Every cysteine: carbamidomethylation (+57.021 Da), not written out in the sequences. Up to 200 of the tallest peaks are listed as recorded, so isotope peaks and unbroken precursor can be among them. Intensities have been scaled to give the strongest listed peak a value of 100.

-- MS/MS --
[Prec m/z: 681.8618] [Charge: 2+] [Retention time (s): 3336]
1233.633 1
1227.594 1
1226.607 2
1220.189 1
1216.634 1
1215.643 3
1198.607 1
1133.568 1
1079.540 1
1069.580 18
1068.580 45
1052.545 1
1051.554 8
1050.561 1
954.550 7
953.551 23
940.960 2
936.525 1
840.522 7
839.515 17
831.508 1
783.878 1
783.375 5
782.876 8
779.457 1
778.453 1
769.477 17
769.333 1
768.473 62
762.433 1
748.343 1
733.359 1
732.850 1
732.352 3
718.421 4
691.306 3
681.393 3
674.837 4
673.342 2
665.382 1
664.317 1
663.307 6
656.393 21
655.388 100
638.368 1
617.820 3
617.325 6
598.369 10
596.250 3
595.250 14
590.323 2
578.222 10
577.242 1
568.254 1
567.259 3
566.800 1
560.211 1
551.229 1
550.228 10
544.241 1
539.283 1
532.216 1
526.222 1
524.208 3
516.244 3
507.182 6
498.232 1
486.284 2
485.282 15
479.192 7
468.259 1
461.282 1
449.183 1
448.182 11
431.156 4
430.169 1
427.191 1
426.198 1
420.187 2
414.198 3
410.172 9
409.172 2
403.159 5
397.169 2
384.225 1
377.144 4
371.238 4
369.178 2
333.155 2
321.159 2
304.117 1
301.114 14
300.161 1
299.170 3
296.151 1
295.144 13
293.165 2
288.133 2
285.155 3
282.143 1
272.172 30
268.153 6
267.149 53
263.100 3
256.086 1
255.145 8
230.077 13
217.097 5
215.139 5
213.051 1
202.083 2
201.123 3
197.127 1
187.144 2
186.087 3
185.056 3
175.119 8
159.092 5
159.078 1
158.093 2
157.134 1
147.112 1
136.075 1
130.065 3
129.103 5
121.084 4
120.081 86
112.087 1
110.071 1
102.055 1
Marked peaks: nothing assigned
Match: unidentified
Neutral mass: 1361.709 Da

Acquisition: Pellets lysed in LDS buffer with bead-beating, short SDS-PAGE, single-band in-gel reduction, iodoacetamide alkylation and trypsin digestion. NanoLC C18 60 min gradient on a Q Exactive HF, Top20 data-dependent acquisition, spectral counting. Conditions of this sample: organism: Frankia alni; strain: ACN14a. The sample was digested using trypsin. Measured on Q Exactive HF.